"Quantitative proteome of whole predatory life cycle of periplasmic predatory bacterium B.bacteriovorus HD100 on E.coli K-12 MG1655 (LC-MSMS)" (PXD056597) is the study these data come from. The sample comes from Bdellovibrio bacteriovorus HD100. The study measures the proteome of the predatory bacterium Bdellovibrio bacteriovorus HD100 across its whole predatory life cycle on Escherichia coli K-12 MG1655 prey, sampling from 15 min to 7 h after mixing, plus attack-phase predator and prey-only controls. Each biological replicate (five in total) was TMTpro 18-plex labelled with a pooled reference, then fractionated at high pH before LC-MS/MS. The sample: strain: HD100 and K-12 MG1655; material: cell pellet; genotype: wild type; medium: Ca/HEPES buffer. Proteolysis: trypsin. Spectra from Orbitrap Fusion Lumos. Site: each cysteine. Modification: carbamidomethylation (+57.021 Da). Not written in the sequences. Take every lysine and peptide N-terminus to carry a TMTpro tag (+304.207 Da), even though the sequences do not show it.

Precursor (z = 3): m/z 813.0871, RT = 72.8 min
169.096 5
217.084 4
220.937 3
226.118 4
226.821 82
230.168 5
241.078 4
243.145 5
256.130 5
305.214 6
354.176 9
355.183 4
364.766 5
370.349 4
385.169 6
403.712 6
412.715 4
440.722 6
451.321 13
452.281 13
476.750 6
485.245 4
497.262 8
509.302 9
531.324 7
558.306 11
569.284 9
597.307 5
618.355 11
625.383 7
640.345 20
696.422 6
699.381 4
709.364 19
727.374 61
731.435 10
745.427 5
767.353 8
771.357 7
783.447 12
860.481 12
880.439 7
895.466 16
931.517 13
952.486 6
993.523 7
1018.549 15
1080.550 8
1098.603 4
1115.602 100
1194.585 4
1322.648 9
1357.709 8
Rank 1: EM[+15.9949]GELLSSMNEISASSK
Estimated confidence: highly likely, 90%
Close rivals: none found
Chemical formula: C89[13C]14H175N21[15N]4O37S2
Calculated monoisotopic mass: 2436.2373 Da
Share of listed intensity explained: 13%
Bond coverage: 8 of 16
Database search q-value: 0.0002
Neutral mass: 2436.239 Da
Residues the ladder does not order: E1-E4, S8-I12
Fragment annotation: 305.21 tag ion; 451.32 y1; 625.38 y3; 696.42 y4; 767.35 b4; 783.45 y5; 880.44 b5; 993.52 b6; 1080.55 b7; 1357.71 y10